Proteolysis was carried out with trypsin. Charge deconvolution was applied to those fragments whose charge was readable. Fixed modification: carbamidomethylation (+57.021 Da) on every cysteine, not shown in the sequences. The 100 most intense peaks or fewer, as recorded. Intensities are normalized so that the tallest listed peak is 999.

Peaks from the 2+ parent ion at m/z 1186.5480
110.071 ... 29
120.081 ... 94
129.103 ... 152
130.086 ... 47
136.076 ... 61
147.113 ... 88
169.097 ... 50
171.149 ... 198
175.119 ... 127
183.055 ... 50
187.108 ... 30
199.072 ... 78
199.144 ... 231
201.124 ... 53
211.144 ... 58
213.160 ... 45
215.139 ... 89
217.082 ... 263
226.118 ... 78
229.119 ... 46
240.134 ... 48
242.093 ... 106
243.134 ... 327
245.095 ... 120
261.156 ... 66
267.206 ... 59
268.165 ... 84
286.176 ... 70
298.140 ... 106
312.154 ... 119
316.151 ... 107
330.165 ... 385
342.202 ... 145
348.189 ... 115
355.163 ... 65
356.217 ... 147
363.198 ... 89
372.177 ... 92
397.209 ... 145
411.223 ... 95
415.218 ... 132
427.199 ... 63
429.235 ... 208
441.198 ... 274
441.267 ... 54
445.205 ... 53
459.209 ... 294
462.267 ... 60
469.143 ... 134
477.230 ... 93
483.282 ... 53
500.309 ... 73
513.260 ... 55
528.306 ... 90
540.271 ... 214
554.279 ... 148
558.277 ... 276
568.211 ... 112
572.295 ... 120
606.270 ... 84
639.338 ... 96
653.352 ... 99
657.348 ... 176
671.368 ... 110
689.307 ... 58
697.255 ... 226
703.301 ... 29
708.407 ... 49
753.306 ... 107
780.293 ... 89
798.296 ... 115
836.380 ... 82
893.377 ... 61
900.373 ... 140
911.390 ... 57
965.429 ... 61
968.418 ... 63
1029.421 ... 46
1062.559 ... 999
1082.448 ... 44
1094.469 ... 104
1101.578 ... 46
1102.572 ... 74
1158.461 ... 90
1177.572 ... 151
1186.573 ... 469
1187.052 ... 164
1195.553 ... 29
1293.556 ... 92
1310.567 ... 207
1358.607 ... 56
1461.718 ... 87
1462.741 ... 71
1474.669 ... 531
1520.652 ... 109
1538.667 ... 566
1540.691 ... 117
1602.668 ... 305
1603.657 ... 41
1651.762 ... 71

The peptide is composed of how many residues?
Its length is 20 residues.

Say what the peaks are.
1538.667 -> y_13-CH4SO | 330.165 -> int(SEL) | 1602.668 -> y_13 | 459.209 -> int(SELE) | 199.144 -> b_2 | 429.235 -> int(VSEL) | 171.149 -> a_2 | 657.348 -> b_6 | 129.103 -> y_1-H2O | 356.217 -> int(LEL) | 397.209 -> b_4-H2O | 900.373 -> y_7 | 415.218 -> b_4 | 312.154 -> int(SEL-H2O) | 348.189 -> y_3 | 316.151 -> int(VSE) | 753.306 -> y_6 | 298.140 -> int(VSE-H2O) | 1094.469 -> y_9-CH4SO | 639.338 -> b_6-H2O | 120.081 -> immonium F | 477.230 -> y_4 | 372.177 -> int(ELE) | 1158.461 -> y_9 | 528.306 -> b_5 | 147.113 -> y_1 | 606.270 -> y_5 | 268.165 -> b_3-H2O | 836.380 -> y_7-CH4SO | 500.309 -> a_5 | 1651.762 -> y_14-CH4SO | 286.176 -> b_3 | 261.156 -> y_2 | 689.307 -> y_6-CH4SO | 130.086 -> y_1-NH3 | 1029.421 -> y_8 | 703.301 -> int(PM[Oxidation]SIEE)

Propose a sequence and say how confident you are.
VVSELELPM[Oxidation]SIEEFM[Oxidation]EESNK
Confidence in the match: high, 99%

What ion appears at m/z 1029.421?
m/z 1029.421 is y_8: the last 8 residues (EFMEESNK), charge 1+.